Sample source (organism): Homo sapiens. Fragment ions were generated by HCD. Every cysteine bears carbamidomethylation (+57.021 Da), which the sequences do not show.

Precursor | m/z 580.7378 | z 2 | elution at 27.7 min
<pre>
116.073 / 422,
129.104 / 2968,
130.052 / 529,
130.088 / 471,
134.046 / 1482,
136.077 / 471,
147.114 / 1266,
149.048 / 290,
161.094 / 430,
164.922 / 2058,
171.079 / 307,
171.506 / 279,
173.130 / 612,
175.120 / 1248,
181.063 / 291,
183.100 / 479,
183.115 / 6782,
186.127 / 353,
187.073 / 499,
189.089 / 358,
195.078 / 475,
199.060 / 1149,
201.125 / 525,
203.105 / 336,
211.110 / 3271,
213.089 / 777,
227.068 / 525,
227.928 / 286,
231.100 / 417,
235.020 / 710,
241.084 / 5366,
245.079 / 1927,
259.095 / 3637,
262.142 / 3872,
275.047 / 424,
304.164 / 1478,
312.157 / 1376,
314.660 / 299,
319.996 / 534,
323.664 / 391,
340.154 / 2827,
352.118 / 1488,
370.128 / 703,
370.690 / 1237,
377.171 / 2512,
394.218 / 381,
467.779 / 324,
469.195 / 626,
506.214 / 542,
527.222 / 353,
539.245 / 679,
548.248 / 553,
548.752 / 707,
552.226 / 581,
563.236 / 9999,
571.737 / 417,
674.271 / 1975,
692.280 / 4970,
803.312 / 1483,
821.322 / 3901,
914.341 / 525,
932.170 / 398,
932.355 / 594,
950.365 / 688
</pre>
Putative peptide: (pyro)-QVEEEGEDDK (0.99)
Mods: cyclisation to pyroglutamate on the N-terminus | Molecular formula: C46H69N11O24 | Precursor error: +8.1 ppm | Cleavages seen: 8 of 9 | Species: Homo sapiens
Assigned peaks:
y1-18: 129.104
y1-17: 130.088
y1: 147.114
a2: 183.115
internal-EG: 187.073
b2: 211.110
internal-ED-18: 227.068
internal-EE-28: 231.100
internal-EE-18: 241.084
internal-ED: 245.079
internal-EE: 259.095
y2: 262.142
a3: 312.157
b3: 340.154
y3: 377.171
b4: 469.195
y4: 506.214
y5: 563.236
prec-18^2+: 571.737
y6-18: 674.271
y6: 692.280
y7-18: 803.312
y7: 821.322
y8-18: 932.355
y8: 950.365